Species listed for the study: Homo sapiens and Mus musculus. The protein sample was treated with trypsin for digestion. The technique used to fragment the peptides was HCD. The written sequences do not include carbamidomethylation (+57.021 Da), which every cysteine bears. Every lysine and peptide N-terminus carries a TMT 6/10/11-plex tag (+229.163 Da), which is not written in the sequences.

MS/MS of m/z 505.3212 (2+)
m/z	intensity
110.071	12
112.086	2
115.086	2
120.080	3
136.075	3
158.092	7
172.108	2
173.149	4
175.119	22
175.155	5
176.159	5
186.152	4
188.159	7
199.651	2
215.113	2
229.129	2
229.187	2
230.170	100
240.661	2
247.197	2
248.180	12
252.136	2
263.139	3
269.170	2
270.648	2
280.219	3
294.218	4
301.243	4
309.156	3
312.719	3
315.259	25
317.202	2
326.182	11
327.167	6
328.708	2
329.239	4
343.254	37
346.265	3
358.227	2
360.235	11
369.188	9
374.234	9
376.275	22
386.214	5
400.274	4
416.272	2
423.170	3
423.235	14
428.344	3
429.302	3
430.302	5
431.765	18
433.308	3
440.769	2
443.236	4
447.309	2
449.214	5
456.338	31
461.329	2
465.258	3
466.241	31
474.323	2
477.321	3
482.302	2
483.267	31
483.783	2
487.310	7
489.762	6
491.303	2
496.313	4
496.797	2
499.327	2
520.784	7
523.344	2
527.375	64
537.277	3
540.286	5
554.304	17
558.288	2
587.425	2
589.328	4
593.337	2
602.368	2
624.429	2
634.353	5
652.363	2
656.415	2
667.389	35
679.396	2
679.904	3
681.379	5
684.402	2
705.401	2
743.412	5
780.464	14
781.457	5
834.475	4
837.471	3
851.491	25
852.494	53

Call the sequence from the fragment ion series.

The 2+ precursor ion, m/z 505.3212, has neutral mass 1008.628 Da.

With water plus a proton (19.018) as the starting point, the y ladder from the C-terminus reads:
y1 175.119: +156.101 = R
y 386.214: +211.095 = possibly N + P (order not shown)
y 483.267: +97.053 = P
y 554.304: +71.037 = A
y 667.389: +113.085 = L/I
The gap from the last y ion to the whole peptide (MH+) is 342.25, which corresponds to L/I with the terminal +229.16

With a proton (1.007) as the starting point, the b ladder from the N-terminus reads:
b1 343.254: +342.247 = L/I with the terminal +229.16
b2 456.338: +113.084 = L/I
b3 527.375: +71.037 = A
b4 624.429: +97.054 = P

So far the sequence reads LLAP[gap 211.095]R, with masses in place of the unread parts. I and L are not distinguished.

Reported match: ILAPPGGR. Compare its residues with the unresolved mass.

PGG weighs 211.096, for the gap of 211.095.
Total: 1008.628 Da calculated, 1008.628 Da from the precursor.

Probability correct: 99%
Explained peaks:
112.086  imm(R-NH3)
158.092  y1-NH3
175.119  y1
215.113  y2-NH3
230.170  tag ion
252.136  int(PPG)
309.156  int(PPGG)
315.259  a1
343.254  b1
369.188  y4-NH3
386.214  y4
428.344  a2
456.338  b2
466.241  y5-NH3
483.267  y5
496.313  p-H2O(2+)
527.375  b3
537.277  y6-NH3
554.304  y6
624.429  b4
667.389  y7